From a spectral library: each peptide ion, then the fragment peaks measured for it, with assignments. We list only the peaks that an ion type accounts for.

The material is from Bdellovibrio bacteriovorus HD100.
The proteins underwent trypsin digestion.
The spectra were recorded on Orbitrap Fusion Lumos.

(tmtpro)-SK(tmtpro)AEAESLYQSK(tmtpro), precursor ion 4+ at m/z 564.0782
136.075 45 immonium Y
305.215 14 cleaved tag
324.703 13 y3-H2O 2+
412.779 7 b2 2+
448.297 11 b3 2+
451.319 53 y1
512.816 50 b4 2+
538.351 60 y2
548.335 38 b5 2+
612.856 58 b6 2+
647.367 70 b7-H2O 2+
649.384 14 y3-NH3
656.372 100 b7 2+
666.415 16 y3
703.908 23 b8-H2O 2+
712.913 39 b8 2+
794.445 6 b9 2+
Assignment confidence: confident